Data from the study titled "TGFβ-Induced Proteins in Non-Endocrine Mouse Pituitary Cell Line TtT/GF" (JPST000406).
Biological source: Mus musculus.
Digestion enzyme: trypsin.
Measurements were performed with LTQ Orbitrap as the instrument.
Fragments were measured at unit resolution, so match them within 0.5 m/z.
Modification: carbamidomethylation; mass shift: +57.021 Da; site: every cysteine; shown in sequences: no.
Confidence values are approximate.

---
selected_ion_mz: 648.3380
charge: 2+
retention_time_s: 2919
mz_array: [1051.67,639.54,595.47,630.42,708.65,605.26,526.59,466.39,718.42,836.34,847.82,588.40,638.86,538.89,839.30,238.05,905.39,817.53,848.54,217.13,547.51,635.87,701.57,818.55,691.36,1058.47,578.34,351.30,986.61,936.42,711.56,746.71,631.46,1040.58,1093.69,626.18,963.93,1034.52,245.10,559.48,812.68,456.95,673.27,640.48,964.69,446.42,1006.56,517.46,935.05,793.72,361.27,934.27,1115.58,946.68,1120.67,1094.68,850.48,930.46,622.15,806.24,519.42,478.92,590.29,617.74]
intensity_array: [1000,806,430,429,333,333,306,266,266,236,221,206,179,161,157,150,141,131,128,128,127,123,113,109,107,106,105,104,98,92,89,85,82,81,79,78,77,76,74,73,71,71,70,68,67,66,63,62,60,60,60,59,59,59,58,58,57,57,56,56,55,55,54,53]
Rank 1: MISQQLEDLGR(+6.02)
Certainty: confident
Modifications: a heavy SILAC label on R11
Monoisotopic mass: 1294.6647 Da
Mass error: -2.5 ppm
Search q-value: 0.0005
From protein: Utrophin (Utrn, E9Q6R7)
Location: 782-792
Protein's organism: Mus musculus
Precursor neutral mass: 1294.661 Da
Fragment ions: 1051.67: y9, 639.54: precursor-H2O^2, 595.47: y5, 708.65: y6, 526.59: y9^2, 466.39: y4, 836.34: y7, 588.40: b5, 238.05: y2, 217.13: a2, 701.57: b6, 1058.47: b9, 578.34: y5-NH3, 351.30: y3, 1040.58: b9-H2O, 245.10: b2, 812.68: b7-H2O, 1115.58: b10, 946.68: y8-H2O